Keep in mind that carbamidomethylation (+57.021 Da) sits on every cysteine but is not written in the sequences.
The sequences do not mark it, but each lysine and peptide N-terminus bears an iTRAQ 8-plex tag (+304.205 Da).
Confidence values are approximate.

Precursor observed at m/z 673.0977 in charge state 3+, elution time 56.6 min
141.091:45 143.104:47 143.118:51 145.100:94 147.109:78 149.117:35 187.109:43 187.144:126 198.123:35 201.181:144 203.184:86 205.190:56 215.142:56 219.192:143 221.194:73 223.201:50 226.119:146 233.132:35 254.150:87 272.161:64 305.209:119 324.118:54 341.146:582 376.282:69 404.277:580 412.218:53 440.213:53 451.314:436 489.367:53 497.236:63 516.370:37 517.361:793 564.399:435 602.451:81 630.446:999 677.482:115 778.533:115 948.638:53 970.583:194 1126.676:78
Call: VIIPQDVGLTILK
Match probability: 99%
Modified residues: only the fixed ones
Calculated monoisotopic mass: 2016.2808 Da
Precursor error: -4.7 ppm
Matched intensity: 80%
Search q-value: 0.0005
Order taken from the database: P4-D6
Annotation:
198.123	int. PQ-CO
226.119	int. PQ
254.150	int. GLT-H2O
272.161	int. GLT
305.209	tag ion
341.146	int. PQD
376.282	a1
404.277	b1
440.213	int. PQDV
451.314	y1
489.367	a2
497.236	int. PQDVG
517.361	b2
564.399	y2
602.451	a3
630.446	b3
677.482	y3
778.533	y4
948.638	y6
970.583	b6
1126.676	b8

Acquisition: Sample origin: Capra hircus. Conditions of this sample: strain: Anhui white goat; material: ovary; itraq mix: prepubertal and pubertal ovaries. Digestion protease: trypsin. Mass spectrometer used: Q Exactive HF.